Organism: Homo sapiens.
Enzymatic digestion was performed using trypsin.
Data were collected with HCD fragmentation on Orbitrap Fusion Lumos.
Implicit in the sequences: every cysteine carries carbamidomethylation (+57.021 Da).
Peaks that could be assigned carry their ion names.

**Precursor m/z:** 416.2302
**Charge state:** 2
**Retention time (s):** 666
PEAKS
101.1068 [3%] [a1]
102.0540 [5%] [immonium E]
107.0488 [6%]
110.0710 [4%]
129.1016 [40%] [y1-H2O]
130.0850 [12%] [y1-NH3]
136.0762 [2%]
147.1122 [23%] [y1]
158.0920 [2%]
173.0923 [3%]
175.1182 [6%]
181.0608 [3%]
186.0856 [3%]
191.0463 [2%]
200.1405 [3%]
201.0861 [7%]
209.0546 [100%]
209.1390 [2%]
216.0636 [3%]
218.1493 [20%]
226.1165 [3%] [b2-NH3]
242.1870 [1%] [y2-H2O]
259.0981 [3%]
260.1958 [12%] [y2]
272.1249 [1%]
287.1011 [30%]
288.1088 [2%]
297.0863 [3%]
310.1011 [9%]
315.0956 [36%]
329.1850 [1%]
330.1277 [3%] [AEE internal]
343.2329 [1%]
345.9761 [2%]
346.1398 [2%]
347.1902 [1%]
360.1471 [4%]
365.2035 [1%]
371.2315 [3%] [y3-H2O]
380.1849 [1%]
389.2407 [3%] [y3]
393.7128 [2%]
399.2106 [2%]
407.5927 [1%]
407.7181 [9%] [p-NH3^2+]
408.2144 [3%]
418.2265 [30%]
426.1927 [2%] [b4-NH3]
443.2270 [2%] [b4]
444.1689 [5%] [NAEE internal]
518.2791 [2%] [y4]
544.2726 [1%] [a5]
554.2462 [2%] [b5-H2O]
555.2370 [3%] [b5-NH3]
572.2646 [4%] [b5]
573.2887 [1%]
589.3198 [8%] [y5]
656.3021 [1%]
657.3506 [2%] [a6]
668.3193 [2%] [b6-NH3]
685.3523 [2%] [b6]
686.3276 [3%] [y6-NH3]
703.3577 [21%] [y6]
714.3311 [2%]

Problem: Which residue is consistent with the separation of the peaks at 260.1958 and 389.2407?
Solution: The gap is 129.0449, which matches glutamate (E), residue mass 129.0426.

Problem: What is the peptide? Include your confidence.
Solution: KNAEELK, probability 99%

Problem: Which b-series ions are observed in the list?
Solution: b4, b5 and b6.

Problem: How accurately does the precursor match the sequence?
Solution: Calculation gives m/z 416.2322, hence an error of -4.7 ppm.

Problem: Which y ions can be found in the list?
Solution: y1, y2, y3, y4, y5 and y6.